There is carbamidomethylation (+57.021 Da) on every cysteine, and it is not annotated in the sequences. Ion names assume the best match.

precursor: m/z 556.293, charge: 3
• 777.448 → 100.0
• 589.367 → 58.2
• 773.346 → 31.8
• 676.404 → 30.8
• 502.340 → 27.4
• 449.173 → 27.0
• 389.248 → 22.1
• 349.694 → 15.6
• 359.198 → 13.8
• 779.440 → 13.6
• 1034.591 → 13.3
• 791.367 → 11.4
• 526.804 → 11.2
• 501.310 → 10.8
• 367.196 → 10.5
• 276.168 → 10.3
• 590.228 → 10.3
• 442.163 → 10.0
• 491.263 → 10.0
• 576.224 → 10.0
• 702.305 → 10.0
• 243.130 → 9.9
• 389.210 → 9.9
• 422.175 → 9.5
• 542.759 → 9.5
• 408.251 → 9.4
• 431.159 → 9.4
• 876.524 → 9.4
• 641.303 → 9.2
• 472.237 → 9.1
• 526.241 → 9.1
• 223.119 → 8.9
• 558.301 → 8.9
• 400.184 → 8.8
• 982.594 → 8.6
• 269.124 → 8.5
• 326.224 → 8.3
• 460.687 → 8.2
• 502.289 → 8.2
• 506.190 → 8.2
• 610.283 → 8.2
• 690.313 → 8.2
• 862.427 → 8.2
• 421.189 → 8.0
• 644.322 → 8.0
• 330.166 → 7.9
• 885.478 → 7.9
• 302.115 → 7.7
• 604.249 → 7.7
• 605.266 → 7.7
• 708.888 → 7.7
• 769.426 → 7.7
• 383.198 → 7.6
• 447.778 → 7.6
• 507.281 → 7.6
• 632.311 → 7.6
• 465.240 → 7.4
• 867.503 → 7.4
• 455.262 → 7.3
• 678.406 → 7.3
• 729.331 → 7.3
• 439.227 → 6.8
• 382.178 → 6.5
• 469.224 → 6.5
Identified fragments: 276.17 is y2; 302.12 is b3-H2O; 330.17 is int. SEI; 389.25 is y3; 431.16 is b4-H2O; 449.17 is b4; 502.34 is y4; 589.37 is y5; 676.40 is y6; 708.89 is y14-H2O++; 773.35 is b8-H2O; 777.45 is y7; 791.37 is b8; 876.52 is y8; 1034.59 is y10
Peptide call: TMSEIATGVTSSLLTR, near certain, 99%
Modifications: none
Theoretical neutral mass: 1665.8607 Da
Matched intensity: 46%
Bonds covered: 9 of 15
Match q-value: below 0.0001
Protein: Flavin prenyltransferase UbiX (ubiX, A0A0H3CD02)
Location: 99-114
Taxon: Caulobacter vibrioides
Measured neutral mass: 1665.857 Da
Order taken from the database: T1-E4, I5-A6, T7-G8, T15-R16

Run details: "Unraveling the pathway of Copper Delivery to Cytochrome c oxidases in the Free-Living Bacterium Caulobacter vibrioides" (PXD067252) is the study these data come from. This sample is of Caulobacter vibrioides NA1000 origin. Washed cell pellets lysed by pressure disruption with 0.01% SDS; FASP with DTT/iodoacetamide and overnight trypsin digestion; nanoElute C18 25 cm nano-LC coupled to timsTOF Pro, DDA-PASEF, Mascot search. The sample: strain: NA1000; material: whole cells. Enzyme used for proteolysis: trypsin. The spectra were recorded on timsTOF Pro.